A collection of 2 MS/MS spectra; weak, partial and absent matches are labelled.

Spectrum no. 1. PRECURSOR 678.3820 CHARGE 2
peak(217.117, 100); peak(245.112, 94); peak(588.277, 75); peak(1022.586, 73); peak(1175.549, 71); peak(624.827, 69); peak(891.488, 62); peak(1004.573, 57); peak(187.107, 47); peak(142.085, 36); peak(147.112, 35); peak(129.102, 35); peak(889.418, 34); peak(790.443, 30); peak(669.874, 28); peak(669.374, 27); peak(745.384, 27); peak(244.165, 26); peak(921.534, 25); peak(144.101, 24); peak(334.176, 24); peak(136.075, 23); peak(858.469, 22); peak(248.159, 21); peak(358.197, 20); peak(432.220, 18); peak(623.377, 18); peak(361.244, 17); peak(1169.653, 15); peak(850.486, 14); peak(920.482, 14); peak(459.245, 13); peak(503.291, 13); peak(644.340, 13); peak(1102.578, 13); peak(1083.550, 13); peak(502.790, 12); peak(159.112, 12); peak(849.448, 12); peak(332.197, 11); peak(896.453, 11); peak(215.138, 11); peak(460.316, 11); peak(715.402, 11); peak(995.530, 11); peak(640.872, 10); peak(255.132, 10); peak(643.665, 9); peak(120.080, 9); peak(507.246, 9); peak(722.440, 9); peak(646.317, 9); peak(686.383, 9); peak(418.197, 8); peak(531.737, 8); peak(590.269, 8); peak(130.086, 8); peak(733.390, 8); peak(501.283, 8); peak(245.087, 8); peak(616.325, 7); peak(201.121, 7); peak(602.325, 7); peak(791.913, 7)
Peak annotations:
| m/z | ion |
|---|---|
| 147.112 | y1 +K |
| 248.159 | y2 +T |
| 361.244 | y3 +L |
| 460.316 | y4 +V |
| 623.377 | y5 +Y |
| 722.440 | y6 +V |
| 921.534 | y8 +AQ |
| 1022.586 | y9 +T |
| 1169.653 | y10 +F |
| 334.176 | b2 +K[Carboxymethyl]F |
| 733.390 | b6 |
| 896.453 | b7 +Y |
| 995.530 | b8 +V |
| 129.102 | y1-H2O |
| 130.086 | y1-NH3 |
| 1004.573 | y9-H2O |
| 502.790 | y9-H2O^2 |
| 503.291 | y9-NH3^2 |
| 418.197 | b3-NH3 |
| 358.197 | b6-H2O^2 |
| 159.112 | a1 |
| 669.374 | parent-H2O^2 |
| 669.874 | parent-NH3^2 |
| 120.080 | imm F |
| 136.075 | imm Y |
Matches:
- K[Carboxymethyl]FTAQVYVLTK | moderate, 75%
- other | very weak, 25%

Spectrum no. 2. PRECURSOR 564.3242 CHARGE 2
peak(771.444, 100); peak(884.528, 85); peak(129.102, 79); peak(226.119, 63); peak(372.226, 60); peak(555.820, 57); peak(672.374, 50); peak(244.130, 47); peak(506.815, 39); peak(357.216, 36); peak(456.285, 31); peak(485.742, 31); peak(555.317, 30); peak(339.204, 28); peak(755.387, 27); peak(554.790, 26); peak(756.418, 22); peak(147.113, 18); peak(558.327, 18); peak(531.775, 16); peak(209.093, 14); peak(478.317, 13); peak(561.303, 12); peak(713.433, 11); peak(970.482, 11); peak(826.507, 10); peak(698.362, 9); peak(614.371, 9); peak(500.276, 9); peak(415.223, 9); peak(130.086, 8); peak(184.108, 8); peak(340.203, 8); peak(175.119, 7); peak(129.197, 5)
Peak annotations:
| m/z | ion |
|---|---|
| 147.113 | y1 +K |
| 372.226 | y3 +PQ |
| 558.327 | y4 +K[Carboxymethyl] |
| 672.374 | y5 +N |
| 771.444 | y6 +V |
| 884.528 | y7 +L |
| 506.815 | y8^2 +K |
| 244.130 | b2 +DK |
| 357.216 | b3 +L |
| 456.285 | b4 +V |
| 756.418 | b6 +NK[Carboxymethyl] |
| 129.102 | y1-H2O |
| 130.086 | y1-NH3 |
| 226.119 | b2-H2O |
| 339.204 | b3-H2O |
| 555.317 | parent-H2O^2 |
| 555.820 | parent-NH3^2 |
Matches:
- DKLVNK[Carboxymethyl]PQK | moderate, 75%
- other | very weak, 25%

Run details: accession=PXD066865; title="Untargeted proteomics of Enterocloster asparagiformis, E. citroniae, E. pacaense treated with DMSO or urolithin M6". Conditions of this sample: material: cell lysate; treatment: vehicle (DMSO); time: 4 h. Digestion was done with trypsin. Mass spectrometer: Orbitrap Fusion.